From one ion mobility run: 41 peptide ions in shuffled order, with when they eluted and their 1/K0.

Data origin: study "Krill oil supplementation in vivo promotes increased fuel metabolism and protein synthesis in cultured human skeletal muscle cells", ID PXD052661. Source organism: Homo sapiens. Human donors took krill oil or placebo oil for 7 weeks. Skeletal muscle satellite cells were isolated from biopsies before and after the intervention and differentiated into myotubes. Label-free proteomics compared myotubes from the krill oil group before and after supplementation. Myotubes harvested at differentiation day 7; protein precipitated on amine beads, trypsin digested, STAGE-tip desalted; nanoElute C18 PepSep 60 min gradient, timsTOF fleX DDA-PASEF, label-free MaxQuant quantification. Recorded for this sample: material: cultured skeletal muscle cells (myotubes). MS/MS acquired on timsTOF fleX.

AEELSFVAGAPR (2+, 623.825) RT 25.9 min; 1/K0 = 0.896
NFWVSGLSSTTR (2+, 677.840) RT 30.8 min; 1/K0 = 0.885
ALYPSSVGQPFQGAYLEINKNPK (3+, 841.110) RT 35.0 min; 1/K0 = 1.013
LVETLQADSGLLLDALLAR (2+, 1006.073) RT 59.5 min; 1/K0 = 1.108
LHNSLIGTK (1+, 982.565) RT 10.1 min; 1/K0 = 1.274
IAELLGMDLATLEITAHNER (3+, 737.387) RT 49.1 min; 1/K0 = 0.898
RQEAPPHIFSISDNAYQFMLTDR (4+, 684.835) RT 39.8 min; 1/K0 = 0.879
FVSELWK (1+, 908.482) RT 26.9 min; 1/K0 = 1.273
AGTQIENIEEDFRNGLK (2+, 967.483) RT 34.0 min; 1/K0 = 1.098
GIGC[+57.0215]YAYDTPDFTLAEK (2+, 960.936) RT 35.6 min; 1/K0 = 1.053
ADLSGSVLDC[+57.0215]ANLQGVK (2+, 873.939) RT 31.8 min; 1/K0 = 1.000
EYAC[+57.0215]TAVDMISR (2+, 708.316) RT 25.6 min; 1/K0 = 0.906
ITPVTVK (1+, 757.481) RT 12.2 min; 1/K0 = 1.135
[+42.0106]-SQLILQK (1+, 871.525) RT 15.7 min; 1/K0 = 1.206
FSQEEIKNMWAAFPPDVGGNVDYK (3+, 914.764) RT 44.7 min; 1/K0 = 0.904
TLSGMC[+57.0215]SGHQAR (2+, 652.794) RT 7.6 min; 1/K0 = 0.874
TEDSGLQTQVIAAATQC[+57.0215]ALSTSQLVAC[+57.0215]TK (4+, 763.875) RT 53.9 min; 1/K0 = 0.908
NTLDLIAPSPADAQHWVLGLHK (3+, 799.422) RT 43.4 min; 1/K0 = 0.894
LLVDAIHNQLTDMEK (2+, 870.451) RT 35.1 min; 1/K0 = 1.023
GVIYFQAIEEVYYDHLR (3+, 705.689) RT 50.0 min; 1/K0 = 0.859
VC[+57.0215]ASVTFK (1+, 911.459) RT 15.2 min; 1/K0 = 1.269
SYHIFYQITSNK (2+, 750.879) RT 23.7 min; 1/K0 = 0.942
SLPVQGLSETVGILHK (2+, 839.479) RT 35.3 min; 1/K0 = 1.039
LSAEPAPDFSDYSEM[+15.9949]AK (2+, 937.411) RT 25.9 min; 1/K0 = 1.012
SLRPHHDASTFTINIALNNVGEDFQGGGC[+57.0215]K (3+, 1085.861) RT 33.6 min; 1/K0 = 0.975
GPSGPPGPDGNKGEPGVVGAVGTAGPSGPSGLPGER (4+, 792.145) RT 26.2 min; 1/K0 = 0.953
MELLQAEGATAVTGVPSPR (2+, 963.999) RT 34.1 min; 1/K0 = 1.084
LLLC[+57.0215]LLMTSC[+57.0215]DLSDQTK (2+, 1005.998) RT 51.1 min; 1/K0 = 1.080
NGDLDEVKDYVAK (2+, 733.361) RT 21.7 min; 1/K0 = 0.932
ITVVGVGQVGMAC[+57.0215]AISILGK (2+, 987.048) RT 54.6 min; 1/K0 = 1.080
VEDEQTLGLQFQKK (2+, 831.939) RT 20.5 min; 1/K0 = 1.006
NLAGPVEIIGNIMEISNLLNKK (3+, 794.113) RT 61.9 min; 1/K0 = 0.915
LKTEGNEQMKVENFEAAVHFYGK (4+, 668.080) RT 28.2 min; 1/K0 = 0.869
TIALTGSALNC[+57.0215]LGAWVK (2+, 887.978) RT 48.3 min; 1/K0 = 1.018
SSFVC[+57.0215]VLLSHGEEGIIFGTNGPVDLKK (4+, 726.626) RT 48.9 min; 1/K0 = 0.900
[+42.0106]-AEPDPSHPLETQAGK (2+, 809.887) RT 17.9 min; 1/K0 = 0.947
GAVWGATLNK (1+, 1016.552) RT 20.2 min; 1/K0 = 1.275
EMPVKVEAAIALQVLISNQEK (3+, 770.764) RT 51.0 min; 1/K0 = 0.961
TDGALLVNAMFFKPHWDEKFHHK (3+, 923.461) RT 33.8 min; 1/K0 = 0.995
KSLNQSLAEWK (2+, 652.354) RT 18.0 min; 1/K0 = 0.888
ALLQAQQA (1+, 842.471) RT 17.9 min; 1/K0 = 1.221